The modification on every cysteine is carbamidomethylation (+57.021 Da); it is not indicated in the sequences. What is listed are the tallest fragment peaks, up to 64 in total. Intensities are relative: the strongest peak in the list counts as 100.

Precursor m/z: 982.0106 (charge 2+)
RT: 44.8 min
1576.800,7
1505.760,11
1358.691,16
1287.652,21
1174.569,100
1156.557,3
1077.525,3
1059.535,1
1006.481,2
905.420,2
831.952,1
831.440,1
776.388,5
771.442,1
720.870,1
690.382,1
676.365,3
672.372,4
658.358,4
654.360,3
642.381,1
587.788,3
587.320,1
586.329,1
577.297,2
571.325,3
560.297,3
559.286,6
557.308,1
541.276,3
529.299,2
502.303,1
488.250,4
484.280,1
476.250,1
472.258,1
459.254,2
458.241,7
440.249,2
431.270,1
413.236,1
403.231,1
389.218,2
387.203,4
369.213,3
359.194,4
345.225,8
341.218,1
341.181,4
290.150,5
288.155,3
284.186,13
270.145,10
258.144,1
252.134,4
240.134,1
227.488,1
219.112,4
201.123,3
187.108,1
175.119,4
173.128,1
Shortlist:
* VTSVAFALPATESTQDAVR [very high, 99%]
Chemical formula: C85H139N23O30
Monoisotopic mass: 1962.0058 Da
Precursor error: +0.4 ppm
Explained intensity: 74%
Bonds covered: 12 of 18
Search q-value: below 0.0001
Protein match: Probable cytosol aminopeptidase (pepA, Q1D2K4)
Protein's organism: Myxococcus xanthus
Measured neutral mass: 1962.007 Da
Order not fixed by the main ion series: V1-T2, T11-E12, S13-D16, A17-V18
Peak annotations: 175.119 -> y1; 345.225 -> y3; 776.388 -> y7; 1006.481 -> y9; 1077.525 -> y10; 1174.569 -> y11; 587.788 -> y11++; 1287.652 -> y12; 1358.691 -> y13; 1505.760 -> y14; 1576.800 -> y15; 201.123 -> b2; 288.155 -> b3; 676.365 -> b7; 1156.557 -> y11-H2O; 270.145 -> b3-H2O; 369.213 -> b4-H2O; 440.249 -> b5-H2O; 587.320 -> b6-H2O; 658.358 -> b7-H2O; 771.442 -> b8-H2O; 173.128 -> a2; 187.108 -> internal SV; 219.112 -> internal AF; 240.134 -> internal SVA-H2O; 258.144 -> internal SVA; 290.150 -> internal AFA; 359.194 -> internal TSVA; 389.218 -> internal VAFA; 403.231 -> internal AFAL

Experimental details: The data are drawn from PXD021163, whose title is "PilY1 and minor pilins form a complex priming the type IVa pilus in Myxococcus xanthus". The sample under study is from Myxococcus xanthus DK 1622. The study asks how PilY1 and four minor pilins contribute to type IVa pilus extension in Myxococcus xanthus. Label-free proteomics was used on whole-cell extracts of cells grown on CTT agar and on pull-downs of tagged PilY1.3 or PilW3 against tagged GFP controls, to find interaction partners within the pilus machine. Experimental condition: strain: DK1622 derivative. Proteins were subjected to digestion with trypsin. Source instrument: Q Exactive.